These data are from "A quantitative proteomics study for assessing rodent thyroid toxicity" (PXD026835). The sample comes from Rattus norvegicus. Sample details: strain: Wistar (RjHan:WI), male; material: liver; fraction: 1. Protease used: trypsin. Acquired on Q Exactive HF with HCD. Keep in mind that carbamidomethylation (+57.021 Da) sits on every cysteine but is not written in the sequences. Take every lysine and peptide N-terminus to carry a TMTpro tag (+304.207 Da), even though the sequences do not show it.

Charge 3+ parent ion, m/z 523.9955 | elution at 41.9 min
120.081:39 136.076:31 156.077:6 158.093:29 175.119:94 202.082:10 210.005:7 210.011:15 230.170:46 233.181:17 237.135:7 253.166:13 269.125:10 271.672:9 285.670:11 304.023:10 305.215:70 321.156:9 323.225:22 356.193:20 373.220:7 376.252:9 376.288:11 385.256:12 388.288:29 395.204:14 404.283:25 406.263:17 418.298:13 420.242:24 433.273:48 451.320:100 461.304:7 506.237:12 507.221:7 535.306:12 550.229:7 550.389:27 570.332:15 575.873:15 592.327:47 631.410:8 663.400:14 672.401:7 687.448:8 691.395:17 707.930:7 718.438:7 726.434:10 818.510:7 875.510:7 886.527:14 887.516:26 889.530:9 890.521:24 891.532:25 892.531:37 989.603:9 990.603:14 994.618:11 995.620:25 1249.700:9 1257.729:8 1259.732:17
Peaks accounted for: 451.32 [y1+ +K] | 550.39 [y2+ +V] | 687.45 [y3+ +H] | 575.87 [y7++] | 420.24 [b1+ +D] | 672.40 [b3-NH3+] | 305.22 [cleaved tag]
Best candidate: DIRPPHVK (90%)
Molecular formula: C59[13C]14H122N16[15N]4O17 | Calculated mass: 1568.9648 Da | Precursor mass error: -0.1 ppm | Share of listed intensity explained: 20% | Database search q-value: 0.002 | Measured neutral mass: 1568.965 Da